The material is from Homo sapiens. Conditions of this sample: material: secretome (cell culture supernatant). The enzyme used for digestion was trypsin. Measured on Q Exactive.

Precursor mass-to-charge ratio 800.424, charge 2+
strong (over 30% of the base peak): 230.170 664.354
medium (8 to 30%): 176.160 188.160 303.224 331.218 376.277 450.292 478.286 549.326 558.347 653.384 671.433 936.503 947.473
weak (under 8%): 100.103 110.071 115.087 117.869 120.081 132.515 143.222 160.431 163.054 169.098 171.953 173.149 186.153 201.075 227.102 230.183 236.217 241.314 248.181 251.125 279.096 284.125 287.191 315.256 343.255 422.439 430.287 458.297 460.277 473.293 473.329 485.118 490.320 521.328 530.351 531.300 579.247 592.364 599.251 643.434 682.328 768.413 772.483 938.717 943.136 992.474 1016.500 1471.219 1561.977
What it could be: {"[TMT6plex]-TFADPADYNK[TMT6plex]": 0.99}
Mods: a TMT 6/10/11-plex tag on the N-terminus and a TMT 6/10/11-plex tag on K10; Chemical formula: C67[13C]8H112N14[15N]2O22; Calculated mass: 1598.8346 Da; Share of listed intensity explained: 61%; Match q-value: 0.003; Measured neutral mass: 1598.833 Da; Residues whose order the peaks leave open: P5-A6
Fragment ions:
y1 376.277
y2 490.320
y3 653.384
y4 768.413
y6 936.503
b1 331.218
b2 478.286
b3 549.326
b4 664.354
b7 947.473
y2-17 473.293
b2-18 460.277
a1 303.224
a2 450.292
a3 521.328
int(ADP) 284.125
F immonium 120.081
intact tag 230.170